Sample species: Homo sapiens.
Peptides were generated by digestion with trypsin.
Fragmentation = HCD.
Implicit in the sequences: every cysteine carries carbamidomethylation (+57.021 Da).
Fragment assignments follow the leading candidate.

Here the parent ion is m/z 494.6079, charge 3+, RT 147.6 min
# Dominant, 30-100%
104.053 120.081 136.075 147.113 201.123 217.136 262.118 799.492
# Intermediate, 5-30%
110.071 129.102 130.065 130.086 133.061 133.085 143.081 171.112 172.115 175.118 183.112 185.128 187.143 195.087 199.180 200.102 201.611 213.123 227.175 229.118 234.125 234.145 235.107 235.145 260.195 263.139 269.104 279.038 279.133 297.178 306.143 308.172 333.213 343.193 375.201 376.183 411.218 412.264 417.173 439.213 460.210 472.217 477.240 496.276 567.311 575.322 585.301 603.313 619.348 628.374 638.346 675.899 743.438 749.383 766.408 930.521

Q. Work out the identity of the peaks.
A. 147.11 is y1 +K, 234.15 is y2 +S, 333.21 is y3 +V, 496.28 is y4 +Y, 567.31 is y5 +A, 638.35 is y6 +A, 766.41 is y7 +Q, 229.12 is b2 +EV, 376.18 is b3 +F, 603.31 is b5 +NI, 129.10 is y1-H2O, 130.09 is y1-NH3, 749.38 is y7-NH3, 472.22 is b4-H2O, 585.30 is b5-H2O, 201.12 is a2, 306.14 is AAY internal, 375.20 is FNI internal, 120.08 is immonium F, 136.08 is immonium Y

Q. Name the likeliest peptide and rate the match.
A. {"EVFNILQAAYVSK": 0.90}